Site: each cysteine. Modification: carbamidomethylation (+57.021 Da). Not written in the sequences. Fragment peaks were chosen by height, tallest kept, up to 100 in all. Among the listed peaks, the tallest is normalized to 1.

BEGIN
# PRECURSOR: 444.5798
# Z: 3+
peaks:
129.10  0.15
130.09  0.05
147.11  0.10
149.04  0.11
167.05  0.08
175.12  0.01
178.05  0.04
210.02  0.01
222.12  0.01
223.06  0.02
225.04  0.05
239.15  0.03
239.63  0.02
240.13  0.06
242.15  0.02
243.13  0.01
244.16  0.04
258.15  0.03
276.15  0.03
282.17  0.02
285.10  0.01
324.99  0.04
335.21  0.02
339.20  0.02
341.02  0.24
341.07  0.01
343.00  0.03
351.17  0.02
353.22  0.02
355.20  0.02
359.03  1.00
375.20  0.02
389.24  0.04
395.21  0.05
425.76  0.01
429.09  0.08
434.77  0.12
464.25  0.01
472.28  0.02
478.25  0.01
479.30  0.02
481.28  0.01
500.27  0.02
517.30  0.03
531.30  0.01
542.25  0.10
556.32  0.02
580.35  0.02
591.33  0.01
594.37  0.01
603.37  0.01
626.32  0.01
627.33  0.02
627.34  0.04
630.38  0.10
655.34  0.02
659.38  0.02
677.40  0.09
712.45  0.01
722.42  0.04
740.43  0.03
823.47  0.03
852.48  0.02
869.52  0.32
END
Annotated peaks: 147.11 [y1] | 479.30 [y4] | 580.35 [y5] | 677.40 [y6] | 339.20 [y6 2+] | 395.21 [b3] | 542.25 [b4] | 655.34 [b5] | 129.10 [y1-H2O] | 130.09 [y1-NH3] | 659.38 [y6-H2O] | 478.25 [b4-CH4SO] | 591.33 [b5-CH4SO] | 627.34 [a5]
Peptide call: TRHM(+15.99)LPTGFKK, fairly confident, 90%
Mods: oxidation on M4 | Molecular formula: C59H98N18O15S | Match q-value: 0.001 | Stretches of unproven order: T1-H3, G8-K10

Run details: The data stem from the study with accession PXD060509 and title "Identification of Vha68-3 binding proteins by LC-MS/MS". organism=Drosophila melanogaster. HA-tag immunoprecipitation from transfected S2 cells; SDS-PAGE, in-gel trypsin digestion, StageTip desalting; Easy-nLC 1200 C18 nanoLC, Orbitrap Fusion Lumos DDA with HCD; label-free quantification. Recorded for this sample: strain: S2 cell line; material: cells; extract: anti-HA immunoprecipitate, in-gel digest. The protease here was trypsin. Data acquired on Orbitrap Fusion Lumos. Charge deconvolution was applied to those fragments whose charge was readable.